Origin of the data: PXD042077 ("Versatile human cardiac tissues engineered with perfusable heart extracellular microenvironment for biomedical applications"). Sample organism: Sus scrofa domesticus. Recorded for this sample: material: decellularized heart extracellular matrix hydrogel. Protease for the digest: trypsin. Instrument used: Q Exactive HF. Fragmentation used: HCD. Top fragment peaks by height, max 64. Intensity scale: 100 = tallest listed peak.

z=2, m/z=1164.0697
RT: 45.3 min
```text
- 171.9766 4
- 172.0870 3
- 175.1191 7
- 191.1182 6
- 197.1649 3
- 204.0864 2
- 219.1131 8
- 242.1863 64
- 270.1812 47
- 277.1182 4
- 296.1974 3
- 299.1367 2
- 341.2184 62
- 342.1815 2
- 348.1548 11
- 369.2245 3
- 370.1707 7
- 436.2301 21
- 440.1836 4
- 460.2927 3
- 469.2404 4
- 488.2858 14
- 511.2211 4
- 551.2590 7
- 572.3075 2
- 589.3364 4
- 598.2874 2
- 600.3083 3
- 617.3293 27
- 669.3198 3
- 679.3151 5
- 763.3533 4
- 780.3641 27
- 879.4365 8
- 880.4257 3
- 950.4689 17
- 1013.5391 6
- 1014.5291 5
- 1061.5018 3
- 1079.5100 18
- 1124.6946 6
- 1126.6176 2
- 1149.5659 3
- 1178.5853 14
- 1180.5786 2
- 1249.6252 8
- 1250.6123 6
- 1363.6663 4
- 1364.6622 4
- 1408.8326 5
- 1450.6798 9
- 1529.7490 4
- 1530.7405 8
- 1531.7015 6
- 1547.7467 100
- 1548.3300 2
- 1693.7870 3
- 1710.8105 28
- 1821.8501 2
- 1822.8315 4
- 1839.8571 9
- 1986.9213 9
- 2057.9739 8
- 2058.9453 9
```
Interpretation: [Carbamidomethyl]-LVAFEYPSNAVEAVTQDNFR
Certainty: 0.70
Lower-ranked matches: none close
Matched peaks: 175.12 is y1, 436.23 is y3, 551.26 is y4, 679.32 is y5, 780.36 is y6, 879.44 is y7, 950.47 is y8, 1079.51 is y9, 1178.59 is y10, 1249.63 is y11, 1363.67 is y12, 1450.68 is y13, 1710.81 is y15, 1839.86 is y16, 1986.92 is y17, 2057.97 is y18, 270.18 is b2, 341.22 is b3, 488.29 is b4, 617.33 is b5, 1149.57 is b10, 1693.79 is y15-NH3, 1821.85 is y16-H2O, 1822.83 is y16-NH3, 1061.50 is b9-NH3, 1529.75 is b14-H2O, 1530.74 is b14-NH3, 242.19 is a2, 460.29 is a4, 589.34 is a5, 191.12 is internal AF-CO, 219.11 is internal AF, 277.12 is internal FE, 299.14 is internal PSN, 348.15 is internal AFE, 370.17 is internal PSNA, 440.18 is internal FEY, 469.24 is internal PSNAV, 511.22 is internal AFEY, 598.29 is internal PSNAVE, 1364.66 is y12 13C